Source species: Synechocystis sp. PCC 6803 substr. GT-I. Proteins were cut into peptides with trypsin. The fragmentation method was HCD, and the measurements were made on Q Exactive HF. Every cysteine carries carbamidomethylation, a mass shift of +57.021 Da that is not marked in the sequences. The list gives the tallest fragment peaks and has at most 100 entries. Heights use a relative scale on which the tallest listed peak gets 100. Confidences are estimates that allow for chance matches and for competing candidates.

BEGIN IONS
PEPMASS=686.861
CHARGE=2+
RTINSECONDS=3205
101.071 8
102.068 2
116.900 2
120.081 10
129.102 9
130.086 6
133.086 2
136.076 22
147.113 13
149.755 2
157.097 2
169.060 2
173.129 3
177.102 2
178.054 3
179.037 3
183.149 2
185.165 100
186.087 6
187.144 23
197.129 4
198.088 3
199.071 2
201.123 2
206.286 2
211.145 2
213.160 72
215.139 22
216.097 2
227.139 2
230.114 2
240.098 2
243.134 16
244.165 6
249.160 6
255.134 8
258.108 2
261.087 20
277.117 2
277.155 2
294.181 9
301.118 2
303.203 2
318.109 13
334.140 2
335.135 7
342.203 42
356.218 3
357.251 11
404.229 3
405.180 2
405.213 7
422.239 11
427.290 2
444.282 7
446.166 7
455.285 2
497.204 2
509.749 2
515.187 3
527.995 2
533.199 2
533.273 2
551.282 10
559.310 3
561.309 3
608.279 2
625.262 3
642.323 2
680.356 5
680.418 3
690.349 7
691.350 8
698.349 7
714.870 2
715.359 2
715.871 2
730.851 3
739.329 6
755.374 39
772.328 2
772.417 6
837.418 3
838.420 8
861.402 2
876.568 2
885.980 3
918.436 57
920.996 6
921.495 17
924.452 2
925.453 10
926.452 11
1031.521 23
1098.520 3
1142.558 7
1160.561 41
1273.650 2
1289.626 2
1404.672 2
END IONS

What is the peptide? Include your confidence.
1. VIEIYGFEQFK (99%)

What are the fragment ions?
y1	147.113
y2	294.181
y3	422.239
y4	551.282
y5	698.349
y6	755.374
y7	918.436
y8	1031.521
y9	1160.561
y10	1273.650
b2	213.160
b3	342.203
b4	455.285
y1-H2O	129.102
y1-NH3	130.086
y2-NH3	277.155
y3-H2O	404.229
y3-NH3	405.213
y4-H2O	533.273
y9-H2O	1142.558
a2	185.165
a4	427.290
int(IE-CO)	215.139
int(EQ-CO)	230.114
int(EQ-H2O)	240.098
int(IE)	243.134
int(EQ)	258.108
int(FE)	277.117
int(GFE)	334.140
int(IEI)	356.218
int(FEQ)	405.180
int(YGFE)	497.204
imm(Q)	101.071
imm(F)	120.081
imm(Y)	136.076

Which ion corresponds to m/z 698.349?
The peak at m/z 698.349 is y5: the last 5 residues (FEQFK), charge 1+.